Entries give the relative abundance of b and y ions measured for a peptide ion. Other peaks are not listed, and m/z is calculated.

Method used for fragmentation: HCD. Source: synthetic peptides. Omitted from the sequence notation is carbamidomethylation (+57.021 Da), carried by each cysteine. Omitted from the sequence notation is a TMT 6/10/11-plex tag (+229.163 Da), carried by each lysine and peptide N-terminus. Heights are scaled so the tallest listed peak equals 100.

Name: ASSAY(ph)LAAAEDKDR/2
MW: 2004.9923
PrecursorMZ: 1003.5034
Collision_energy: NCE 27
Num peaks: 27
175.1190 100 y1
290.1459 5 y2
301.2073 21 b1
388.2393 17 b2
475.2714 10 b3
546.3085 11 b4
647.4038 77 y3
762.4307 21 y4
789.3381 9 b5
809.8874 3 y12²⁺
853.4034 18 y13²⁺
891.4733 12 y5
902.4222 15 b6
916.4476 31 b13²⁺
962.5104 21 y6
973.4594 29 b7
1033.5476 20 y7
1044.4965 18 b8
1104.5847 12 y8
1115.5336 12 b9
1217.6687 8 y9
1244.5762 15 b10
1359.6031 43 b11
1460.6984 5 y10
1531.7355 4 y11
1705.7996 4 y13
1831.8879 27 b13

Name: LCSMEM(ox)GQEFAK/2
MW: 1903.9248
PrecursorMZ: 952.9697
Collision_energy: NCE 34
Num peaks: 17
343.2543 74 b1
376.2757 100 y1
447.3128 56 y2
503.2849 55 b2
590.3170 34 b3
594.3813 51 y3
721.3574 32 b4
723.4238 33 y4
850.4000 55 b5
908.5039 47 y6
997.4354 7 b6
1054.4569 3 b7
1055.5393 5 y7
1182.5155 5 b8
1184.5819 3 y8
1311.5581 6 b9
1402.6544 4 y10

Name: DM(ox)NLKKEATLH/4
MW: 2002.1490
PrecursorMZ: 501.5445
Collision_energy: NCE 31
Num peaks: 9
156.0768 100 y1
269.1608 6 y2
345.1971 6 b1
478.6300 3 b6³⁺
521.6442 6 b7³⁺
545.3232 6 b8³⁺
553.6603 3 y10³⁺
579.0057 42 b9³⁺
616.7004 84 b10³⁺

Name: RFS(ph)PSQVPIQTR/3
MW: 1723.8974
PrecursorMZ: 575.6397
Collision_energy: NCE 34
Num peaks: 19
175.1190 30 y1
193.6393 19 b1²⁺
267.1735 8 b2²⁺
307.6847 16 y5²⁺
350.6727 12 b3²⁺
357.2189 2 y6²⁺
386.2713 6 b1
404.2252 10 y3
506.7444 6 b6²⁺
513.2905 3 y9²⁺
517.3093 11 y4
533.3397 3 b2
556.2786 12 b7²⁺
614.3621 100 y5
661.3470 1 b9²⁺
713.4304 15 y6
841.4890 11 y7
928.5211 5 y8
1025.5739 27 y9

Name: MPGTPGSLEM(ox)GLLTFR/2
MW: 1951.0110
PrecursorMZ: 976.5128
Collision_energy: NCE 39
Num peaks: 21
175.1190 15 y1
322.1874 8 y2
361.2107 100 b1
423.2350 5 y3
458.2635 3 b2
515.2849 9 b3
536.3191 5 y4
616.3326 23 b4
620.3237 2 y11²⁺
649.4032 2 y5
668.8501 2 y12²⁺
706.4246 11 y6
770.4068 2 b6
853.4600 2 y7
857.4388 5 b7
970.5229 3 b8
1099.5656 4 b9
1239.6401 3 y11
1336.6930 2 y12
1529.7905 11 b13
1591.8148 2 y15

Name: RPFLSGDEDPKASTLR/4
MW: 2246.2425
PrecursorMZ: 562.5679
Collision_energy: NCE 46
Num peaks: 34
175.1190 62 y1
193.6393 5 b1²⁺
242.1657 1 b2²⁺
288.2030 6 y2
315.6999 7 b3²⁺
372.2419 7 b4²⁺
386.2713 30 b1
389.2507 4 y3
415.7579 5 b5²⁺
444.2687 5 b6²⁺
476.2827 12 y4
483.3241 1 b2
501.3189 100 y7²⁺
501.7821 63 b7²⁺
547.3198 32 y5
558.8323 2 y8²⁺
566.3034 16 b8²⁺
567.6506 10 b11³⁺
591.3296 4 b12³⁺
620.3403 1 b13³⁺
623.3536 4 y9²⁺
623.8169 61 b9²⁺
630.3925 5 b3
672.3433 2 b10²⁺
680.8671 3 y10²⁺
709.3779 3 y11²⁺
743.4766 2 b4
752.8939 4 y12²⁺
809.4359 2 y13²⁺
830.5086 5 b5
887.5300 3 b6
1002.5570 12 b7
1131.5996 2 b8
1246.6266 11 b9